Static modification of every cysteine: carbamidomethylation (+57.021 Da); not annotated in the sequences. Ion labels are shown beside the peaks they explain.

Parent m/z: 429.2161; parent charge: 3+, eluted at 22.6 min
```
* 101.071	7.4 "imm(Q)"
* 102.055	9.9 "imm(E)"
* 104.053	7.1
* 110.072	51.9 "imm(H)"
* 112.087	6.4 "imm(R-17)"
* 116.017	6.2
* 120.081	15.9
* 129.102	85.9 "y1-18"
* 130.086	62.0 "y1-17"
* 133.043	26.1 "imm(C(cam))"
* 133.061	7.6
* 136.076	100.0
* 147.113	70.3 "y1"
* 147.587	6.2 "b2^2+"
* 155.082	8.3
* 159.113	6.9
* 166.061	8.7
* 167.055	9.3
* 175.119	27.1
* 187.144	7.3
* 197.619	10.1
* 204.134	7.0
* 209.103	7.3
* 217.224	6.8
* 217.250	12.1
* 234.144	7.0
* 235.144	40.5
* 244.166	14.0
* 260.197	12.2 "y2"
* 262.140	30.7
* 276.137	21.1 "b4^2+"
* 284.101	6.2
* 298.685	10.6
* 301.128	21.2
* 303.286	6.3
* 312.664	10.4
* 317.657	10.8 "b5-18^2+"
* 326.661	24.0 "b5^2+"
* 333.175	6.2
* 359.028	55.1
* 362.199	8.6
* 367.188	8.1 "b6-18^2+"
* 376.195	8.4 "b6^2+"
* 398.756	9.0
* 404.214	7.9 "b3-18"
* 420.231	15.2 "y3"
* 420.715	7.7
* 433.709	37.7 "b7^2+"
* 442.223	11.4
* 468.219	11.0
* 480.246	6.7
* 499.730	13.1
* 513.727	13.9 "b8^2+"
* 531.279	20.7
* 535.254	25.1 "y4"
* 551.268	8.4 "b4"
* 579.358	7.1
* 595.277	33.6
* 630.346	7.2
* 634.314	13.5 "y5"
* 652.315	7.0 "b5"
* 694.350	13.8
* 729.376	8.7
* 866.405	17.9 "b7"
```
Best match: HRQETVDCLK, 0.99
Modified residues: only the fixed ones
Intensity explained: 48%
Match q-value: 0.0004
Neutral mass: 1284.626 Da

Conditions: The analysed material came from Homo sapiens. The sample: material: brain tissue; clinical group: idiopathic Parkinson's disease. Cleavage enzyme: trypsin. Instrument: Q Exactive HF (fragmentation by HCD).